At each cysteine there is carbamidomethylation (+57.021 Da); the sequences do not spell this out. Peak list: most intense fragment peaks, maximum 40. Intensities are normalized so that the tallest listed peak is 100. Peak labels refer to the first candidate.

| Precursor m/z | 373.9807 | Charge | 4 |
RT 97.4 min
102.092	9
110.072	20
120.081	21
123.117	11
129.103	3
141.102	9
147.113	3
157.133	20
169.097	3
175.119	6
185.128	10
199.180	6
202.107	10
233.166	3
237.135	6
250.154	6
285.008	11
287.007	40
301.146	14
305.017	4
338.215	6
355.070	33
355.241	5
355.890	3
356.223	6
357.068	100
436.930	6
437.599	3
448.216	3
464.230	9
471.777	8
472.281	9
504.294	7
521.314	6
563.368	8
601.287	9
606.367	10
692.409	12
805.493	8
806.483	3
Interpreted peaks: {"147.113": "y1", "563.368": "y4", "692.409": "y5", "805.493": "y6", "471.777": "y7^2+", "521.314": "y8^2+", "606.367": "y10^2+", "436.930": "y11^3+", "185.128": "b2", "129.103": "y1-H2O", "157.133": "a2", "504.294": "internal PAVVH", "110.072": "imm. H", "120.081": "imm. F", "472.281": "y7^2+ isotope"}
Ranked matches:
#1 IAPAVVHIELFRK (prob. 99%)
Modifications: none
Molecular formula: C71H117N19O16
Calculated monoisotopic mass: 1491.8926 Da
Bonds covered: 8 of 12
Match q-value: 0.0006
Neutral mass: 1491.894 Da
Stretches of unproven order: I1-A2, A4-V5, L10-R12

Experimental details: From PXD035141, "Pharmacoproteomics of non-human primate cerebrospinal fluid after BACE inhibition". The specimen is from Macaca mulatta. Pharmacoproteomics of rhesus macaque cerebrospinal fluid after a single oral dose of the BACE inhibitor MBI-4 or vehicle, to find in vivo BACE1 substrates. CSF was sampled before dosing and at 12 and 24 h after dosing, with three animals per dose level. The sample: material: cerebrospinal fluid. The proteins had been digested by trypsin. Instrument used: Q Exactive. Fragmentation used: HCD.